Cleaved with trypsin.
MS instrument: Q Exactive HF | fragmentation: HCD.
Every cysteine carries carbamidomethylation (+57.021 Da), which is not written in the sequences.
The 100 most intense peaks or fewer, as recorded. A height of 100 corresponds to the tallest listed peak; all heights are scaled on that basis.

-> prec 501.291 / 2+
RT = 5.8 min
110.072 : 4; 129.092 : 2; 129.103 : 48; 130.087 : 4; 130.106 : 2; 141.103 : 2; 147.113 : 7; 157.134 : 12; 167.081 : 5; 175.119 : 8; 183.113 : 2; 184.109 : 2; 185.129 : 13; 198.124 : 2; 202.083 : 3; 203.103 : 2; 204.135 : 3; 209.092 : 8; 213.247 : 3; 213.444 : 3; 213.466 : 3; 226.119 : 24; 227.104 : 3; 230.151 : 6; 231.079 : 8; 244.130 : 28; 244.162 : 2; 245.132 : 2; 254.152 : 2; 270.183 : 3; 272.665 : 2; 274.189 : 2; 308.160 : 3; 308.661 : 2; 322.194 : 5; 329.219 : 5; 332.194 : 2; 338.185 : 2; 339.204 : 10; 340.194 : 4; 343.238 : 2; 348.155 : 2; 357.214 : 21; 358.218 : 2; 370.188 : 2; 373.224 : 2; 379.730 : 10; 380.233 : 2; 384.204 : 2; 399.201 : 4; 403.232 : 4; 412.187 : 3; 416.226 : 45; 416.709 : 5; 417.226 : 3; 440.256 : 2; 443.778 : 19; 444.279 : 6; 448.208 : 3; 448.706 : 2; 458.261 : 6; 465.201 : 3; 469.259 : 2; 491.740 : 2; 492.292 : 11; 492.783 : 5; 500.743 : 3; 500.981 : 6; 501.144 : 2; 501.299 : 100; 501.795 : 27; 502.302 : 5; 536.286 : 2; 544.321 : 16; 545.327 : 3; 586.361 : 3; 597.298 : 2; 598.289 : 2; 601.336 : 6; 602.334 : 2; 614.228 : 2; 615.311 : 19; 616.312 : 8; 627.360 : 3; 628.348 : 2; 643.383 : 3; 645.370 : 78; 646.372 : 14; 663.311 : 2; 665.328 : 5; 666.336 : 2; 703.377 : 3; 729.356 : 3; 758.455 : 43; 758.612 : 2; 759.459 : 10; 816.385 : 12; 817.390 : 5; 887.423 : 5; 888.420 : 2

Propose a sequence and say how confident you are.
- DKITKPGSR, 0.99

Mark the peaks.
175.12 y1; 226.12 b2-H2O; 227.10 b2-NH3; 230.15 int(TK); 244.13 b2; 245.13 b2 isotope; 272.67 y5++; 329.22 a3; 339.20 b3-H2O; 357.21 b3; 358.22 b3 isotope; 379.73 y7++; 380.23 y7++ isotope; 399.20 y4-NH3; 416.23 y4; 417.23 y4 isotope; 440.26 b4-H2O; 443.78 y8++; 444.28 y8++ isotope; 458.26 b4; 492.29 p-H2O++; 492.78 p-NH3++; 544.32 y5; 545.33 y5 isotope; 586.36 b5; 627.36 y6-H2O; 628.35 y6-NH3; 645.37 y6; 646.37 y6 isotope; 758.46 y7; 759.46 y7 isotope
Probable co-eluting peptide: LASNPDAQGK, 2+, precursor 500.76. Ions: 147.11 y1; 185.13 b2; 204.14 y2; 332.19 y3; 403.23 y4; 598.29 b6; 615.31 y6; 729.36 y7; 816.39 y8; 887.42 y9